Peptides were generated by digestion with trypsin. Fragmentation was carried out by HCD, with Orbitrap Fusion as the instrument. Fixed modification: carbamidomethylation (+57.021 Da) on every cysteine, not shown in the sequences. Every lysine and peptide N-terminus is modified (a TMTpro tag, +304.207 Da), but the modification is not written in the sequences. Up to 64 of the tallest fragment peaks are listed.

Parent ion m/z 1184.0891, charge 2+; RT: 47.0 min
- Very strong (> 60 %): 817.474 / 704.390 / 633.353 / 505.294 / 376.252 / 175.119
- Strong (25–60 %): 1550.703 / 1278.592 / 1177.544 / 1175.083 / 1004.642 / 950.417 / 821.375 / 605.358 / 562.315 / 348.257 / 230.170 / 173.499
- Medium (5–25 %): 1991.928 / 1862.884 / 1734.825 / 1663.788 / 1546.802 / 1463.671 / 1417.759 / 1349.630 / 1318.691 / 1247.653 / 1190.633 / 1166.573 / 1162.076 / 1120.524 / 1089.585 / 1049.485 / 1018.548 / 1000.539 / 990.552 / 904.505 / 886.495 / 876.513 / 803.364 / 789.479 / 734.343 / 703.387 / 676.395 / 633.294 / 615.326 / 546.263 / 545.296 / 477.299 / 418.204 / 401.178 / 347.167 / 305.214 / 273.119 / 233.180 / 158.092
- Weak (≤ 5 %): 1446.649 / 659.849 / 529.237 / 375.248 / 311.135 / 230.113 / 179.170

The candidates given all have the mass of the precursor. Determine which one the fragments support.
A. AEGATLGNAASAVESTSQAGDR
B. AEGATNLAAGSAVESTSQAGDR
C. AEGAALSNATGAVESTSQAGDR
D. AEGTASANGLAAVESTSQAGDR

Candidate C: AEGAALSNATGAVESTSQAGDR.

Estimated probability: 0.99
Fragment annotation: 158.092 y1-NH3+, 175.119 y1+, 230.113 int. ATG, 273.119 y2-NH3+, 305.214 intact tag, 347.167 y3+, 348.257 a1+, 376.252 b1+, 401.178 y4-NH3+, 418.204 y4+, 477.299 a2+, 505.294 b2+, 529.237 y5-NH3+, 546.263 y5+, 562.315 b3+, 605.358 a4+, 633.294 y6+, 633.353 b4+, 676.395 a5+, 704.390 b5+, 734.343 y7+, 789.479 a6+, 803.364 y8-H2O+, 817.474 b6+, 821.375 y8+, 876.513 a7+, 886.495 b7-H2O+, 904.505 b7+, 950.417 y9+, 990.552 a8+, 1000.539 b8-H2O+, 1018.548 b8+, 1049.485 y10+, 1089.585 b9+, 1120.524 y11+, 1175.083 prec-H2O++, 1177.544 y12+, 1190.633 b10+, 1247.653 b11+, 1278.592 y13+, 1318.691 b12+, 1349.630 y14+, 1417.759 b13+, 1446.649 y15-NH3+, 1463.671 y15+, 1546.802 b14+, 1550.703 y16+, 1663.788 y17+, 1734.825 y18+, 1862.884 y20+, 1991.928 y21+